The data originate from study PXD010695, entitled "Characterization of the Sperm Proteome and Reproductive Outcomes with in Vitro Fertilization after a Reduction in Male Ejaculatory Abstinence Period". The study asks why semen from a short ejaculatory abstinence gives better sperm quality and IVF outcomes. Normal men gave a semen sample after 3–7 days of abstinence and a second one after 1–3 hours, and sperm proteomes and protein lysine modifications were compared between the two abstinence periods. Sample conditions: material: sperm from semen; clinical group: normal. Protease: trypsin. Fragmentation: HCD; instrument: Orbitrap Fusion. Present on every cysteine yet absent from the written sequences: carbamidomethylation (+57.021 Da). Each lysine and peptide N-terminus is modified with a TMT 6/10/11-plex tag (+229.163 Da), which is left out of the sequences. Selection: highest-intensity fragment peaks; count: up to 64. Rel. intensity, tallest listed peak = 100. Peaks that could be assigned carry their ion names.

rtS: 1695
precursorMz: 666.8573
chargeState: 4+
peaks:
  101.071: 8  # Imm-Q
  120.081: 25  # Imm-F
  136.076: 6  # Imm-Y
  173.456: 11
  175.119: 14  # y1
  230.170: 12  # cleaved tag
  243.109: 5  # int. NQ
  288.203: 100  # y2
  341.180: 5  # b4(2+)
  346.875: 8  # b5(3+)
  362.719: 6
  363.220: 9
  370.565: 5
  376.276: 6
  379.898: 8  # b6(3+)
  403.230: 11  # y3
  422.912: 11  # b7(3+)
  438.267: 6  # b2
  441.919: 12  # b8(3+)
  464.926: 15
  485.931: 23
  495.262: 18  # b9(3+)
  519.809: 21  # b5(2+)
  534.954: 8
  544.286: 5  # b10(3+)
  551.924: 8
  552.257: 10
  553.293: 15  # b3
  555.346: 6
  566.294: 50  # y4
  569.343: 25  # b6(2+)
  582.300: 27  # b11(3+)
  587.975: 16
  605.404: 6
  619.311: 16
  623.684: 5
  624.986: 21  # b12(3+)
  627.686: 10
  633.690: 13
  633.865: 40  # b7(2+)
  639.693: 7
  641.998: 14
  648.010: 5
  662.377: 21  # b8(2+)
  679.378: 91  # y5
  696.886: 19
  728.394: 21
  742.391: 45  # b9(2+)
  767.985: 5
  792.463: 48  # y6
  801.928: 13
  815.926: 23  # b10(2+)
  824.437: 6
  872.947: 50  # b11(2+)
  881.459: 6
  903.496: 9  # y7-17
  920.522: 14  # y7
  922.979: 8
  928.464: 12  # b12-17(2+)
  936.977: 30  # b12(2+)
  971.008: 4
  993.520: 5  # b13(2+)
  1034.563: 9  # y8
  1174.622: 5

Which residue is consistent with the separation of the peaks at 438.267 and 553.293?
Peak-to-peak difference 115.026; matches aspartate (D), residue mass 115.027.

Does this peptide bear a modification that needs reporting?
No reportable modification.

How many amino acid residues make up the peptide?
It has 18 residues.

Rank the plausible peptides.
AHDQKVEGCFNQLLYDIR (99%)